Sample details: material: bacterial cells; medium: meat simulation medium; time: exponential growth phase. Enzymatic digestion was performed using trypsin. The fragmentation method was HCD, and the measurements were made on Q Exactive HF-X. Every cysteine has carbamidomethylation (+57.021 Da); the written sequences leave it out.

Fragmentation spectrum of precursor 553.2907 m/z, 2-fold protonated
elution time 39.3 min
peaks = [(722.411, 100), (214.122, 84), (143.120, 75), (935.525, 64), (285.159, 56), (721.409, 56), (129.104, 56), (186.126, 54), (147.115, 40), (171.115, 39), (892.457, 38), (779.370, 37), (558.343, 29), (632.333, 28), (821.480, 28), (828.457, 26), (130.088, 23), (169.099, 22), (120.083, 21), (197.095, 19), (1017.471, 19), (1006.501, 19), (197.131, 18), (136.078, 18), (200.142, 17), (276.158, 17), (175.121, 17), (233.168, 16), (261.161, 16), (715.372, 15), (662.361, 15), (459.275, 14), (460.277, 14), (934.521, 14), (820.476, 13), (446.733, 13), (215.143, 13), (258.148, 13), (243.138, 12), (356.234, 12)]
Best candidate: VNLM(ox)NELEK, very strong
Chemical formula: C46H80N12O17S | Error: +16.6 ppm | Matched intensity: 40% | Backbone bonds with an ion: 6 of 8 | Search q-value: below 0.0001 | Stretches of unproven order: N5-L7
Explained peaks: y1-H2O at 129.104; y1-NH3 at 130.088; y1 at 147.115; a2 at 186.126; b2-NH3 at 197.095; b2 at 214.122; y2-H2O at 258.148; y2 at 276.158; y7^2 at 446.733; y5 at 632.333; y6-CH4SO at 715.372; y6 at 779.370; y7-CH4SO at 828.457; y7 at 892.457; y8 at 1006.501